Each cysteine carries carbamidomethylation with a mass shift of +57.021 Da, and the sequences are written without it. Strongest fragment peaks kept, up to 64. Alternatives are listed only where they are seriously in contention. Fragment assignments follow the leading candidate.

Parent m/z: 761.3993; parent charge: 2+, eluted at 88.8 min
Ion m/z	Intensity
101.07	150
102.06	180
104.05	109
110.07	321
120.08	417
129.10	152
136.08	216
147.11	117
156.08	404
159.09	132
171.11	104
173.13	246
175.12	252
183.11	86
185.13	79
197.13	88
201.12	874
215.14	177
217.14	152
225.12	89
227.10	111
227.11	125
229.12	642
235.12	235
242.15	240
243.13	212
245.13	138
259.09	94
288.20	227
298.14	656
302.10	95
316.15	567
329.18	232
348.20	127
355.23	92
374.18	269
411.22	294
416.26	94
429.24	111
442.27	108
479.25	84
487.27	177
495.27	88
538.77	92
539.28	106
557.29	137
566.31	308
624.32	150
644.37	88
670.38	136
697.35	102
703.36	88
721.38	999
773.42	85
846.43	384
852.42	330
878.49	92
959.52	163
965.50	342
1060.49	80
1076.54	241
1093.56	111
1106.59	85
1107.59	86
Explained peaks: 156.08 = y1 | 227.11 = y2 | 374.18 = y3 | 487.27 = y4 | 624.32 = y5 | 721.38 = y6 | 852.42 = y7 | 965.50 = y8 | 1093.56 = y9 | 229.12 = b2 | 316.15 = b3 | 429.24 = b4 | 557.29 = b5 | 670.38 = b6 | 1076.54 = y9-NH3 | 538.77 = y9-NH3^2 | 298.14 = b3-H2O | 411.22 = b4-H2O | 539.28 = b5-H2O | 201.12 = a2 | 217.14 = int LM-CO | 235.12 = int PH | 242.15 = int LQ | 245.13 = int LM | 329.18 = int SLQ | 348.20 = int PHI | 355.23 = int LQL | 442.27 = int LSLQ | 479.25 = int LMPH | 495.27 = int PHIF | 566.31 = int PHIFA | 101.07 = immonium Q | 104.05 = immonium M | 110.07 = immonium H | 120.08 = immonium F
Top candidate: DLSLQLMPHIFAH [confident, 99%]
Calculated monoisotopic mass: 1520.7810 Da
Source protein: Threonine synthase-like 1 (THNSL1, Q8IYQ7)
Location: 352-364
Measured neutral mass: 1520.784 Da

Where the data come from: The origin of the sample is Homo sapiens. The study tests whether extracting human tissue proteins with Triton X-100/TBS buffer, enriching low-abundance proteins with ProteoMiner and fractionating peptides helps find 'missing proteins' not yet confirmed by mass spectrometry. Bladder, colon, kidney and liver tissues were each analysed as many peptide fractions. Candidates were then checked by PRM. Recorded for this sample: material: kidney tissue; method: LC-MS/MS, Q Exactive HF. Peptides were fragmented with HCD.